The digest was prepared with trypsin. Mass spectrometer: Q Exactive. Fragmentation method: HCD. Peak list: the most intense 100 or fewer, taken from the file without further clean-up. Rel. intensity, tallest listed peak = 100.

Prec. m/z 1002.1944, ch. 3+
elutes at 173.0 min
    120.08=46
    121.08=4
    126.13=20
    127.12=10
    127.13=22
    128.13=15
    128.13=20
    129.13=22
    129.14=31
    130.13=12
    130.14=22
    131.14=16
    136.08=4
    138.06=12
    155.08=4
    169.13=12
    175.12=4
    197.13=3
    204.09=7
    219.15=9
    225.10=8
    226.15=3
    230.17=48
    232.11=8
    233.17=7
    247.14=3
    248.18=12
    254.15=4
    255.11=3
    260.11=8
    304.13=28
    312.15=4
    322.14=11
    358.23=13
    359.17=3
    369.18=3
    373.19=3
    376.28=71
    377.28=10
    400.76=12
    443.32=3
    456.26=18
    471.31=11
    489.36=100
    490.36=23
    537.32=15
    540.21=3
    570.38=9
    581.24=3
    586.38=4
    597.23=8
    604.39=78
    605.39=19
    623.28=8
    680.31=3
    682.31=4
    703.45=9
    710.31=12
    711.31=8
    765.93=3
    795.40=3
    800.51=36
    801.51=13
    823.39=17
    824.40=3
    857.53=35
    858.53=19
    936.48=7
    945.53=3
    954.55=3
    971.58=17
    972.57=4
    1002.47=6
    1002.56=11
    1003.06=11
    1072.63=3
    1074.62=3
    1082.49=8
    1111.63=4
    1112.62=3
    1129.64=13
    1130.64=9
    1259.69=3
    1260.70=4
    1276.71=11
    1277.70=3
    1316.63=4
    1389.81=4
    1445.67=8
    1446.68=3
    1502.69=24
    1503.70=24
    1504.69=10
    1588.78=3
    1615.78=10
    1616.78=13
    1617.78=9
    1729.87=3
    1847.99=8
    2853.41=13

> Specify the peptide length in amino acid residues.
Its length is 26 residues.

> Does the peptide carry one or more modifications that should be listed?
Yes, modified as follows: carbamidomethylation on C5 and a TMT 6/10/11-plex tag on K26.

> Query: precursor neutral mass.
M = (m/z − 1.00728) × 3 = 3003.561 Da.

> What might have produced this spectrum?
#1 SSFVC[Carbamidomethyl]VLLSHGEEGIIFGTNGPVDLK[TMT6plex], probability 99%

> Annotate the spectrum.
120.08 imm F
121.08 imm F 13C
126.13 tag reporter
127.12 tag reporter
127.13 tag reporter
128.13 tag reporter
128.13 tag reporter
129.13 tag reporter
129.14 tag reporter
130.13 tag reporter
130.14 tag reporter
131.14 tag reporter
155.08 int. GP
169.13 int. PV-CO
197.13 int. PV
219.15 int. FV-CO
225.10 int. SH
230.17 whole tag
232.11 int. VC[Carbamidomethyl]-CO
247.14 int. FV
254.15 int. GPV
260.11 int. VC[Carbamidomethyl]
304.13 b3-H2O
312.15 int. PVD
322.14 b3
359.17 int. VC[Carbamidomethyl]V
369.18 int. GPVD
373.19 int. C[Carbamidomethyl]VL
376.28 y1
377.28 y1 13C
400.76 y5^2+
489.36 y2
490.36 y2 13C
581.24 b5
586.38 y3-H2O
604.39 y3
605.39 y3 13C
680.31 b6
703.45 y4
800.51 y5
801.51 y5 13C
857.53 y6
858.53 y6 13C
954.55 y7-NH3
971.58 y7
1072.63 y8
1111.63 y9-H2O
1129.64 y9
1130.64 y9 13C
1259.69 y10-NH3
1260.70 y10-NH3 13C
1276.71 y10
1277.70 y10 13C
1316.63 b12
1389.81 y11
1445.67 b13
1446.68 b13 13C
1502.69 b14
1503.70 b14 13C
1504.69 b14 13C2
1615.78 b15
1616.78 b15 13C
1617.78 b15 13C2